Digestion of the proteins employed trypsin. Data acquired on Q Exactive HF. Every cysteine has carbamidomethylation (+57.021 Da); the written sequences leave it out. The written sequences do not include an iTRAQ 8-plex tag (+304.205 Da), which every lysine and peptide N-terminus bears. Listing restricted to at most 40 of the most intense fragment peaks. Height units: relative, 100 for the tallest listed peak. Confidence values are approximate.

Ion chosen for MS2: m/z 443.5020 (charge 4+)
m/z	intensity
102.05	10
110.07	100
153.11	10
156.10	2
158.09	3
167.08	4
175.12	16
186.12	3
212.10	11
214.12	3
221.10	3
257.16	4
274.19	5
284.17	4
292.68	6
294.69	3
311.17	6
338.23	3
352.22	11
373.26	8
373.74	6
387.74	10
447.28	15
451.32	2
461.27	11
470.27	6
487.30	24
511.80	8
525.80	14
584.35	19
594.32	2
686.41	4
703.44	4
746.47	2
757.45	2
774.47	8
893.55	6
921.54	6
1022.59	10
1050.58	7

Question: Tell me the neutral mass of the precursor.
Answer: 1769.979 Da [(m/z − 1.00728) × 4].

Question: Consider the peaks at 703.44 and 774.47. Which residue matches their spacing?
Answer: The interval measures 71.03 and matches alanine (A), residue mass 71.04.

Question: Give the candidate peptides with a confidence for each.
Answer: RLEAFEHPNVVR
ID confidence: 99%

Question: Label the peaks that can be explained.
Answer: Imm-H 110.07, y4 487.30, y5 584.35, y1 175.12, b6++ 525.80, internal PN 212.10, b5++ 461.27, b3++ 352.22, a6 1022.59, Imm-E 102.05, b4++ 387.74, y3 373.26, b4 774.47, b6 1050.58, y5++ 292.68, a5 893.55, y4-NH3 470.27, b5 921.54, internal PNV 311.17, y2 274.19, y2-NH3 257.16, b3 703.44, y5-NH3++ 284.17, b3-NH3 686.41, internal NV 214.12, y1-NH3 158.09, internal NV-CO 186.12, b4-NH3 757.45, b7++ 594.32

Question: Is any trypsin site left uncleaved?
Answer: The count is 1, after R1.

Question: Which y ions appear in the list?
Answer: y1, y2, y3, y4 and y5.